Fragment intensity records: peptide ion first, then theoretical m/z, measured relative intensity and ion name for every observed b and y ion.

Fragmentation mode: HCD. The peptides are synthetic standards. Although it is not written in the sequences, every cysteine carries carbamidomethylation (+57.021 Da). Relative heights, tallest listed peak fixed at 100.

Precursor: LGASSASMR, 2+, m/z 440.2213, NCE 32
m=171.113 h=49 b2
m=175.119 h=8 y1
m=242.150 h=7 b3
m=306.159 h=2 y2
m=393.191 h=9 y3
m=464.229 h=15 y4
m=551.261 h=32 y5
m=638.293 h=52 y6
m=709.330 h=38 y7
m=766.351 h=100 y8

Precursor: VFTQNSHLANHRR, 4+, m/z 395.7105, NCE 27
m=175.119 h=18 y1
m=247.144 h=5 b2
m=383.725 h=9 y6²⁺
m=411.550 h=6 y10³⁺
m=445.233 h=43 y11³⁺
m=452.255 h=12 y7²⁺
m=494.255 h=16 y12³⁺
m=495.771 h=23 y8²⁺
m=552.792 h=100 y9²⁺
m=616.821 h=56 y10²⁺
m=667.345 h=31 y11²⁺

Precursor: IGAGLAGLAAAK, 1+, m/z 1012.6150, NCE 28
m=147.113 h=6 y1
m=242.150 h=10 b3
m=289.187 h=7 y3
m=299.171 h=18 b4
m=360.224 h=56 y4
m=412.255 h=29 b5
m=473.308 h=32 y5
m=483.293 h=45 b6
m=530.330 h=99 y6
m=540.314 h=64 b7
m=601.367 h=68 y7
m=653.398 h=56 b8
m=714.451 h=13 y8
m=724.435 h=100 b9
m=771.472 h=35 y9
m=795.472 h=92 b10
m=842.509 h=24 y10
m=866.509 h=64 b11
m=899.531 h=29 y11

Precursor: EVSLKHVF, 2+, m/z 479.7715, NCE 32
m=166.086 h=81 y1
m=229.118 h=28 b2
m=265.155 h=32 y2
m=316.150 h=8 b3
m=322.200 h=5 y5²⁺
m=347.698 h=5 b6²⁺
m=365.716 h=37 y6²⁺
m=397.232 h=23 b7²⁺
m=402.214 h=85 y3
m=415.250 h=17 y7²⁺
m=530.309 h=43 y4
m=643.393 h=13 y5
m=694.388 h=16 b6
m=730.425 h=100 y6
m=793.457 h=15 b7

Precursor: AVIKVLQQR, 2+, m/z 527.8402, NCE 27
m=171.113 h=27 b2
m=175.119 h=11 y1
m=284.197 h=16 b3
m=303.178 h=5 y2
m=386.245 h=45 y6²⁺
m=412.292 h=7 b4
m=431.236 h=20 y3
m=442.787 h=93 y7²⁺
m=492.322 h=11 y8²⁺
m=511.360 h=25 b5
m=544.320 h=64 y4
m=624.444 h=9 b6
m=643.389 h=100 y5
m=771.484 h=66 y6
m=880.561 h=2 b8
m=884.568 h=36 y7

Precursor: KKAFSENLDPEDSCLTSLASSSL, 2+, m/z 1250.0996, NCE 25
m=219.134 h=2 y2
m=257.197 h=5 b2
m=306.166 h=3 y3
m=328.234 h=4 b3
m=393.198 h=4 y4
m=464.235 h=7 y5
m=475.303 h=4 b4
m=562.335 h=2 b5
m=577.319 h=7 y6
m=664.351 h=10 y7
m=691.377 h=8 b6
m=765.399 h=9 y8
m=805.420 h=5 b7
m=867.904 h=4 b15²⁺
m=878.483 h=5 y9
m=918.504 h=17 b8
m=961.944 h=11 b17²⁺
m=1018.486 h=34 b18²⁺
m=1033.531 h=100 b9
m=1038.514 h=2 y10
m=1054.004 h=56 b19²⁺
m=1097.520 h=24 b20²⁺
m=1125.546 h=8 y11
m=1141.036 h=17 b21²⁺
m=1184.552 h=16 b22²⁺
m=1259.627 h=4 b11
m=1374.654 h=9 b12
m=1466.668 h=16 y14

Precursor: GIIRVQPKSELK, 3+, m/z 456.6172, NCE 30
m=147.113 h=33 y1
m=171.113 h=18 b2
m=220.653 h=4 b4²⁺
m=260.197 h=42 y2
m=270.187 h=5 b5²⁺
m=334.216 h=5 b6²⁺
m=351.213 h=16 y6²⁺
m=382.742 h=3 b7²⁺
m=389.239 h=2 y3
m=440.298 h=12 b4
m=446.790 h=2 b8²⁺
m=464.777 h=1 y8²⁺
m=476.271 h=26 y4
m=490.306 h=11 b9²⁺
m=539.366 h=14 b5
m=542.827 h=14 y9²⁺
m=554.827 h=32 b10²⁺
m=599.369 h=100 y10²⁺
m=604.366 h=7 y5
m=611.369 h=8 b11²⁺
m=655.911 h=2 y11²⁺
m=667.425 h=60 b6
m=701.419 h=30 y6
m=764.478 h=2 b7
m=892.573 h=5 b8

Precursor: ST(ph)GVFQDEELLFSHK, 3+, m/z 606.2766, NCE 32
m=147.113 h=32 y1
m=284.172 h=19 y2
m=316.182 h=9 y5²⁺
m=371.204 h=42 y3
m=372.724 h=11 y6²⁺
m=425.143 h=11 b4
m=518.272 h=95 y4
m=631.356 h=100 y5
m=696.843 h=50 y11²⁺
m=744.440 h=63 y6
m=835.859 h=20 b14²⁺
m=873.483 h=42 y7
m=1002.525 h=21 y8
m=1117.552 h=44 y9

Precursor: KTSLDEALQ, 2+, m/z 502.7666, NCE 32
m=147.076 h=100 y1
m=230.150 h=2 b2
m=260.160 h=18 y2
m=430.266 h=3 b4
m=545.293 h=9 b5
m=674.336 h=16 b6
m=745.373 h=48 b7
m=858.457 h=26 b8

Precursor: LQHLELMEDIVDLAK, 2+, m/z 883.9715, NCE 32
m=147.113 h=21 y1
m=218.150 h=33 y2
m=242.150 h=13 b2
m=331.234 h=26 y3
m=379.209 h=100 b3
m=446.261 h=28 y4
m=492.293 h=25 b4
m=497.755 h=1 b8²⁺
m=545.329 h=19 y5
m=555.268 h=16 b9²⁺
m=611.810 h=6 b10²⁺
m=621.336 h=29 b5
m=658.413 h=15 y6
m=718.858 h=6 b12²⁺
m=734.420 h=22 b6
m=763.400 h=99 y13²⁺
m=773.440 h=11 y7
m=827.429 h=3 y14²⁺
m=865.460 h=12 b7
m=902.483 h=19 y8
m=994.503 h=9 b8
m=1033.523 h=32 y9
m=1109.530 h=26 b9
m=1146.608 h=32 y10
m=1222.614 h=11 b10
m=1275.650 h=59 y11
m=1321.682 h=4 b11
m=1388.734 h=38 y12
m=1436.709 h=11 b12
m=1525.793 h=15 y13
m=1549.793 h=2 b13
m=1620.830 h=2 b14

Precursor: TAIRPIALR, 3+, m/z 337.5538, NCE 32
m=173.092 h=10 b2
m=175.119 h=80 y1
m=285.192 h=8 y5²⁺
m=288.203 h=8 y2
m=359.240 h=17 y3
m=363.243 h=13 y6²⁺
m=419.785 h=69 y7²⁺
m=455.303 h=100 y8²⁺
m=472.324 h=13 y4
m=569.377 h=99 y5

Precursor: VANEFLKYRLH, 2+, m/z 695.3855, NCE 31
m=156.077 h=100 y1
m=171.113 h=7 b2
m=269.161 h=7 y2
m=285.156 h=5 b3
m=414.198 h=5 b4
m=425.262 h=5 y3
m=488.790 h=4 y7²⁺
m=553.311 h=5 y8²⁺
m=561.309 h=3 b9²⁺
m=588.325 h=15 y4
m=610.333 h=13 y9²⁺
m=617.851 h=2 b10²⁺
m=645.851 h=13 y10²⁺
m=716.420 h=16 y5
m=829.504 h=13 y6
m=976.573 h=11 y7
m=1105.615 h=4 y8
m=1121.610 h=2 b9
m=1219.658 h=3 y9
m=1234.694 h=4 b10